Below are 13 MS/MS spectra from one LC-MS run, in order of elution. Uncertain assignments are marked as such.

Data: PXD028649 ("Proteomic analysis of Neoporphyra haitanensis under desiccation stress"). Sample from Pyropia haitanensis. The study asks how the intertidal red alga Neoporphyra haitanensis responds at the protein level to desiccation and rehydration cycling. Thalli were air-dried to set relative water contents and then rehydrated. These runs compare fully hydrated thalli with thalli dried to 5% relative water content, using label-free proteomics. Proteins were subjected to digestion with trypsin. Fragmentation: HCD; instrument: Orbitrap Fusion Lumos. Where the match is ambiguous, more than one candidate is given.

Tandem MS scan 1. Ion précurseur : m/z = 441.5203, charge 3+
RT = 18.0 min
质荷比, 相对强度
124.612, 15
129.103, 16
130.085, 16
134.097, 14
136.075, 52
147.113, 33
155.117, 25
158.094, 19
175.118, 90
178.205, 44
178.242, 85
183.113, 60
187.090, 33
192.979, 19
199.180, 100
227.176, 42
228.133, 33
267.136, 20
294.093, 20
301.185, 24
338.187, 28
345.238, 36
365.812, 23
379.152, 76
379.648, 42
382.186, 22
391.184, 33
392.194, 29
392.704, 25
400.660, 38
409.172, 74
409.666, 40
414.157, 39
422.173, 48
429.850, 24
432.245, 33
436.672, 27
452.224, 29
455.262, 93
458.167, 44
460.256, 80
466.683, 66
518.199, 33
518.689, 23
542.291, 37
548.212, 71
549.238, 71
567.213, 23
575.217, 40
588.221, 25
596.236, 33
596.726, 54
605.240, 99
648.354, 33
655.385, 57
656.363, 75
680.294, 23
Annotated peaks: Y immonium = 136.075, y1-17 = 158.094, y1 = 175.118, b2 = 228.133, y2 = 338.187, y8(3+) = 365.812, y3 = 452.224, y7-17(2+) = 458.167, y7(2+) = 466.683, y8(2+) = 548.212, y4-17 = 549.238, y9-18(2+) = 596.236, y9-17(2+) = 596.726, y9(2+) = 605.240
Possible identities: {"LNYDVNNNYR + a calcium ion in place of two protons (+37.947 Da) (site open)": 0.90}
Precursor neutral mass: 1321.539 Da

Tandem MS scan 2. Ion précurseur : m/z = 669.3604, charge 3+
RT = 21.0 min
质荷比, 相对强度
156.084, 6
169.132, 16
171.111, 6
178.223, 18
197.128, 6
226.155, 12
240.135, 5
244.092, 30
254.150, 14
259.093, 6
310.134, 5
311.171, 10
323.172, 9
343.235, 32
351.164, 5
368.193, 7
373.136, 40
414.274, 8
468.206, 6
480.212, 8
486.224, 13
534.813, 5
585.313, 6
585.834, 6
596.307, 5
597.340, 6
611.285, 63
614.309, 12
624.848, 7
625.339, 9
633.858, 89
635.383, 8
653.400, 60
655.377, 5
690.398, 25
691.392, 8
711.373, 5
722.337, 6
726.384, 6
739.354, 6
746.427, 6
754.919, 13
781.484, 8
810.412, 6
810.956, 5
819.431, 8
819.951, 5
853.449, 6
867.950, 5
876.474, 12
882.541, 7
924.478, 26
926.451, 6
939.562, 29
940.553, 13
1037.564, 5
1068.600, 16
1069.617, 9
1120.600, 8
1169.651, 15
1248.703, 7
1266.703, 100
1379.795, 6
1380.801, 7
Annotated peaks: a3 = 226.155, b3 = 254.150, y3 = 343.235, b4-17 = 351.164, b4 = 368.193, y4 = 414.274, y7 = 653.400, y8 = 781.484, y16(2+) = 819.431, y17-17(2+) = 867.950, y17(2+) = 876.474, y9 = 882.541
Possible identities: {"GPVNDELPTEATKPAAAPVK picked at isotope +1": 0.90}
Modifications: none; Bond coverage: 7 of 19; From protein: Uncharacterized protein (I4F81_000051, A0ACC3BIS4); Precursor neutral mass: 2005.059 Da (M+1 peak)

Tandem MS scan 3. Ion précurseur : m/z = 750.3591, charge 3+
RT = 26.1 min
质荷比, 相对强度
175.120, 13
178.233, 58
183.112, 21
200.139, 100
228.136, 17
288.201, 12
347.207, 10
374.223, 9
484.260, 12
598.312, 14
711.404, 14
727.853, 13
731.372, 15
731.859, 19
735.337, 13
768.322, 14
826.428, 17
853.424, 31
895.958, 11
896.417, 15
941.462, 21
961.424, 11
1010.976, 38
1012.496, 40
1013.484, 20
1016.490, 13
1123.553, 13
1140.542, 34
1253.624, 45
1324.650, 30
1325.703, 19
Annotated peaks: y1 = 175.120, a2 = 200.139, b2 = 228.136, y3 = 347.207, y4 = 484.260, y5 = 598.312, y6 = 711.404, y13(2+) = 731.372, y7 = 826.428, y8 = 941.462, y18(2+) = 1010.976, y9 = 1012.496, y10 = 1140.542, y11 = 1253.624, y12 = 1324.650
Possible identities: {"NLTEEEAHALQADDLNHATR picked at isotope +1": 0.99}
Modifications: none; Bond coverage: 13 of 19; From protein: Uncharacterized protein (I4F81_003722, A0ACC3BU93); Precursor neutral mass: 2248.055 Da (M+1 peak)

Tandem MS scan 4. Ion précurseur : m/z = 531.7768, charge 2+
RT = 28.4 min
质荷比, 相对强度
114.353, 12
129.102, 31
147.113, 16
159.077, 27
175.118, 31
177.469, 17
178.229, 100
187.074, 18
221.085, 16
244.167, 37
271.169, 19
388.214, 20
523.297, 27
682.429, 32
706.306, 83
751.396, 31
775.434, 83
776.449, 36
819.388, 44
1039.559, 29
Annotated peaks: y1-18 = 129.102, y1 = 147.113, b2 = 159.077, int GE = 187.074, y2 = 244.167, b7 = 706.306, y7 = 775.434, b8 = 819.388
Possible identities: {"TGEPALDLPK + a sodium ion in place of a proton (+21.982 Da) (site open)": 0.90}
From protein: Photosystem II CP47 reaction center protein (psbB, Q1XDG4); Precursor neutral mass: 1061.539 Da

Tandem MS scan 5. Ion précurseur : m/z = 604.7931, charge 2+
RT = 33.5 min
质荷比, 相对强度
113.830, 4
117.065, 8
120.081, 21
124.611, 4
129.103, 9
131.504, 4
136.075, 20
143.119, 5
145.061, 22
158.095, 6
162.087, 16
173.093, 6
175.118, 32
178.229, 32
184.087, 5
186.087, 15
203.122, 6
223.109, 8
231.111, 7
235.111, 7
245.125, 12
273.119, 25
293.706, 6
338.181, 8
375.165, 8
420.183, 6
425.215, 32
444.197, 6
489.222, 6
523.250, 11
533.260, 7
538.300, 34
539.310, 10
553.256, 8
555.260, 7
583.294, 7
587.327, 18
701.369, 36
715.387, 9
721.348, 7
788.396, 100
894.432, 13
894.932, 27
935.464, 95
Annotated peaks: a2 = 117.065, F immonium = 120.081, Y immonium = 136.075, b2 = 145.061, y1-17 = 158.095, y1 = 175.118, int GQ = 186.087, a3 = 245.125, b3 = 273.119, y2 = 338.181, b4 = 420.183, y3 = 425.215, y8-18(2+) = 523.250, y4 = 538.300, y5 = 701.369, y6 = 788.396, y7 = 935.464
Possible identities: {"SGQFSYLSYR picked at isotope +1": 0.99}
Modifications: none; Bond coverage: 8 of 9; From protein: Uncharacterized protein (I4F81_005478, A0ACC3BZK3); Precursor neutral mass: 1207.572 Da (M+1 peak)

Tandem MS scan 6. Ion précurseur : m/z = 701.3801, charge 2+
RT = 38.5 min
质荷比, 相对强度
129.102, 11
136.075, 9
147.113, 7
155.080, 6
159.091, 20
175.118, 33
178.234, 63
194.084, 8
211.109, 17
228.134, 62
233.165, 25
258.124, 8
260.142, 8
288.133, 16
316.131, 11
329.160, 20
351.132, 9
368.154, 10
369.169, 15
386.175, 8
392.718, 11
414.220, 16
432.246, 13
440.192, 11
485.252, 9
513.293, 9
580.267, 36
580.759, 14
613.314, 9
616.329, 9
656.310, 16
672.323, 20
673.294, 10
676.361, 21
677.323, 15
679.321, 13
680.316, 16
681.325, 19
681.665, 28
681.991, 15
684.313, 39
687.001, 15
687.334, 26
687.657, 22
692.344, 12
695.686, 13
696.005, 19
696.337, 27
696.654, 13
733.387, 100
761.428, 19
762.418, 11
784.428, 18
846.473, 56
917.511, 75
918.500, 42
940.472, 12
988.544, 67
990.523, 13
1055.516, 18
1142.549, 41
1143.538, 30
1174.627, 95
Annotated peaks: W immonium = 159.091, y1 = 175.118, b2-17 = 211.109, b2 = 228.134, int WAA = 329.160, b3 = 414.220, b4 = 485.252, y6 = 676.361, y7 = 733.387, y8 = 846.473, y9 = 917.511, y10 = 988.544, y11 = 1174.627
Possible identities: {"VQWAAIGATVSE[+14.0157]R": 0.80}
Precursor neutral mass: 1400.746 Da

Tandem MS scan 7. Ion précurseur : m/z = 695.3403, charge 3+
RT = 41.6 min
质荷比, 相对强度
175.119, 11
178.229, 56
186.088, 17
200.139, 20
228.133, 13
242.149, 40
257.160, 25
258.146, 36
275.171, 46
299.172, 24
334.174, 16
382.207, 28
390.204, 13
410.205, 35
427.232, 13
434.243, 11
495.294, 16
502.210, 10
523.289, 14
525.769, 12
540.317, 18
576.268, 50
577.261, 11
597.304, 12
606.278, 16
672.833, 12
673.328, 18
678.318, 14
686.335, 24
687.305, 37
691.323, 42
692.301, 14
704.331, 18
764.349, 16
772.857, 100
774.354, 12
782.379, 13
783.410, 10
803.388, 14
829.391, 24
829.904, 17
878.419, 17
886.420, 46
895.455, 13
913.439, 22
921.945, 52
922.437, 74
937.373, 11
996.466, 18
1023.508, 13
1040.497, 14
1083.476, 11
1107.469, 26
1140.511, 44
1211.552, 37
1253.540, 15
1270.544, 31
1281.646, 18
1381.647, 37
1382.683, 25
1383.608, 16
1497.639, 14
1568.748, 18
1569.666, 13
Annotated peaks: -
Possible identities: unassigned
Precursor neutral mass: 2082.999 Da

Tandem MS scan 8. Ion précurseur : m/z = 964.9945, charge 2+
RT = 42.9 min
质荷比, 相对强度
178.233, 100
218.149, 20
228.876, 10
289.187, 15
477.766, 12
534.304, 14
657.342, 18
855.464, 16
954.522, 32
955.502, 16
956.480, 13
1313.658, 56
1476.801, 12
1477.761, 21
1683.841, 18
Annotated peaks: y2 = 218.149, y3 = 289.187, b9(2+) = 477.766, b10(2+) = 534.304, b12(2+) = 657.342, b8 = 855.464, b9 = 954.522, precursor-18(2+) = 955.502, b12 = 1313.658
Possible identities: {"VMRPATAQVLMDYYAAK picked at isotope +1": 0.90}
Modifications: none; Bond coverage: 6 of 16; Precursor neutral mass: 1927.974 Da (M+1 peak)

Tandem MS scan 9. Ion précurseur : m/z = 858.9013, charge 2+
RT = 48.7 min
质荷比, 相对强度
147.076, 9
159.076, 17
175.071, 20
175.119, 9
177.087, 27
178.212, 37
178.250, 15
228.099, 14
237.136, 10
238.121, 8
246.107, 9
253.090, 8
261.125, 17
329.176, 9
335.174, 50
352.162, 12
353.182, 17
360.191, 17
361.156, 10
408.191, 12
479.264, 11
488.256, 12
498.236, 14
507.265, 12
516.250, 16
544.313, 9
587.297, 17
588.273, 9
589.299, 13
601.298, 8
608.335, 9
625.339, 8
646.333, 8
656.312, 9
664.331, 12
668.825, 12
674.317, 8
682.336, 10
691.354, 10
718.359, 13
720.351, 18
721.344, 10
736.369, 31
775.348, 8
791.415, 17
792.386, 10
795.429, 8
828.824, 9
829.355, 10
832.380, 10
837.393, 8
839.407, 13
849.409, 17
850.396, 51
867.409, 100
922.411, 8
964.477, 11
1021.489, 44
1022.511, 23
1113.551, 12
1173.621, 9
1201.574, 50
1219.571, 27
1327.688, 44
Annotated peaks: y2-18 = 159.076, y2 = 177.087, y3-18 = 246.107, int PGPT = 353.182, int PYV = 360.191, int TQM = 361.156, b3 = 408.191, a4 = 479.264, b4 = 507.265, int PGPTY = 516.250, int PYVTQ = 589.299, b6-18 = 718.359, b6 = 736.369, y9-18 = 832.380, b7-18 = 849.409, y9 = 850.396, b7 = 867.409, b8 = 964.477, b9 = 1021.489, b11-18 = 1201.574, b11 = 1219.571
Possible identities: {"FPYVTQMPGPTYASSA": 0.99}
Modifications: none; Bond coverage: 8 of 15; From protein: C-phycocyanin alpha chain (cpcA, Q1XDA9); Precursor neutral mass: 1715.788 Da

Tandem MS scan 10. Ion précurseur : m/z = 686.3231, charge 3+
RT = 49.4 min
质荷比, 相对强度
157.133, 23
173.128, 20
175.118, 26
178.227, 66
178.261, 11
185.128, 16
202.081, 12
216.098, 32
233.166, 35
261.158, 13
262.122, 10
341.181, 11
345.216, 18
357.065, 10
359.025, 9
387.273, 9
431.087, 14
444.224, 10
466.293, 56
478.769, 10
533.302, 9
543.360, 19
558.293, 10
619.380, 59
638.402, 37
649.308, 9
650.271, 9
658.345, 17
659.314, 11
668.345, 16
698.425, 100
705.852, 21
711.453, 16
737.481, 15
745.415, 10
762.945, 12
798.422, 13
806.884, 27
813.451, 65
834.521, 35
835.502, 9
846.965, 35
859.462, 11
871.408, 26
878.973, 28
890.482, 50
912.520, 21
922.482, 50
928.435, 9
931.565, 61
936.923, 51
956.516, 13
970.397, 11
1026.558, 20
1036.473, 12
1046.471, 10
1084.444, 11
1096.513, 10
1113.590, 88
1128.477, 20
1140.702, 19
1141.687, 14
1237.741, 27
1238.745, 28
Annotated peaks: -
Possible identities: no confident match
Precursor neutral mass: 2055.947 Da

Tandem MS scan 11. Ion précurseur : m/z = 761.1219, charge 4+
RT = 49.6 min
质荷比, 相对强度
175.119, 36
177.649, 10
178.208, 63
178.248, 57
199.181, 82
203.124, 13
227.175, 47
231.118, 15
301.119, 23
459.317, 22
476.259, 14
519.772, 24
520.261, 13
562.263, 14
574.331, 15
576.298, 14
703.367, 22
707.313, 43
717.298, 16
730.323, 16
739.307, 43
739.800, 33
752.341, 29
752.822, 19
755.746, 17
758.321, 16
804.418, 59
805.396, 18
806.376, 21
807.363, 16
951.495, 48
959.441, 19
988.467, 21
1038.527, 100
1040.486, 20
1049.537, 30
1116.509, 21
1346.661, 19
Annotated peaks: y1 = 175.119, a2 = 199.181, b2 = 227.175, int VM = 231.118, y9(2+) = 519.772, y5 = 574.331, y10(2+) = 576.298, y6 = 703.367, y7 = 804.418, y8 = 951.495, y9 = 1038.527
Possible identities: {"LIVMYDDNHISIDGSTDISFTEDVGKR picked at isotope +1": 0.90}
Modifications: none; Bond coverage: 8 of 26; From protein: Uncharacterized protein (I4F81_011448, A0ACC3CFC2); Precursor neutral mass: 3040.458 Da (M+1 peak)

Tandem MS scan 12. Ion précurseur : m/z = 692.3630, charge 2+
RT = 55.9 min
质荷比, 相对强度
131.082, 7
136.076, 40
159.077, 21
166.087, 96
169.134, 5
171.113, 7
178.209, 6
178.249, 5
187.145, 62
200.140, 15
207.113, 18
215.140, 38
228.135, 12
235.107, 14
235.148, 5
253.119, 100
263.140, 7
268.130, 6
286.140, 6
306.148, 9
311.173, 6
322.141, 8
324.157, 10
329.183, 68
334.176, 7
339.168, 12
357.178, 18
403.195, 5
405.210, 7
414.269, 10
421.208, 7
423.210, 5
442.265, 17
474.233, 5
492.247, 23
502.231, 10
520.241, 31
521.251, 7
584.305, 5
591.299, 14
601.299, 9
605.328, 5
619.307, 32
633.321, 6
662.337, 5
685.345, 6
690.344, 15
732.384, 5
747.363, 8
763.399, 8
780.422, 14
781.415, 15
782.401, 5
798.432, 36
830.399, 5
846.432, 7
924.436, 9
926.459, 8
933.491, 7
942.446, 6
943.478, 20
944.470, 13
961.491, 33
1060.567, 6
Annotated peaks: int SA-28 = 131.082, Y immonium = 136.076, int SA = 159.077, y1 = 166.087, int VA = 171.113, a2 = 187.145, int LN-28 = 200.140, b2 = 215.140, int LN = 228.135, y2-18 = 235.107, y2 = 253.119, int YV = 263.140, int PTS-18 = 268.130, int PTS = 286.140, y3-18 = 306.148, b3-18 = 311.173, int SAY = 322.141, y3 = 324.157, b3 = 329.183, int AYV = 334.176, int PTSA = 357.178, y4-18 = 405.210, a4 = 414.269, int SAYV = 421.208, b4 = 442.265, int PTSAY = 520.241, int PTSAYV = 619.307, b8-18 = 780.422, b8-17 = 781.415, b8 = 798.432, y9-18 = 924.436, y9 = 942.446, b9-18 = 943.478, b9-17 = 944.470, b9 = 961.491, b10 = 1060.567
Possible identities: {"TLNLPTSAYVASF": 0.99}
Modifications: none; Bond coverage: 8 of 12; Precursor neutral mass: 1382.711 Da

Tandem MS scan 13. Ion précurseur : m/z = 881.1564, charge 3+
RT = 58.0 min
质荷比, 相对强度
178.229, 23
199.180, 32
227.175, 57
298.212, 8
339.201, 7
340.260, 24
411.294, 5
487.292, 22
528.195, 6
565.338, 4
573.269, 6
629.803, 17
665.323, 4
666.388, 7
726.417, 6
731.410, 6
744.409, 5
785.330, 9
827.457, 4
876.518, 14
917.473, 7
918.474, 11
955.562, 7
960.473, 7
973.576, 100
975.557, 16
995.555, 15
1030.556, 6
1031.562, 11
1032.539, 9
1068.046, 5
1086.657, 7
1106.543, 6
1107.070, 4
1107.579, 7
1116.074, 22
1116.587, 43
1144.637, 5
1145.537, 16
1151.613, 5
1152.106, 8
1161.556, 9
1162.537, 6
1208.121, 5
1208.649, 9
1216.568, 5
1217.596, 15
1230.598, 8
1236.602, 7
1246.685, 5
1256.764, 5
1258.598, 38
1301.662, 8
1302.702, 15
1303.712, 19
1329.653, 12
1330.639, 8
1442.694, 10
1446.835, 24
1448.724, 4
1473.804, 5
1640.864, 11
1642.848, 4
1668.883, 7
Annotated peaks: a2 = 199.180, b2 = 227.175, int LLA = 298.212, int LAPG = 339.201, b3 = 340.260, b4 = 411.294, y9(2+) = 487.292, y5 = 565.338, y6 = 666.388, y8 = 876.518, y9-18 = 955.562, b9 = 960.473, y9 = 973.576, b20-17(2+) = 1030.556, y10 = 1086.657, y21-18(2+) = 1107.070, y21-17(2+) = 1107.579, y21(2+) = 1116.074, y22(2+) = 1151.613, y22(2+) isotope = 1152.106, y23(2+) = 1208.121, b11 = 1217.596, y12 = 1256.764, b14 = 1442.694, b16 = 1668.883
Possible identities: {"LLLAPGEEDEKPAGLIPPLTFGLTK + a sodium ion in place of a proton (+21.982 Da) (site open)": 0.90}
From protein: Uncharacterized protein (I4F81_009612, A0ACC3CB70); Precursor neutral mass: 2640.447 Da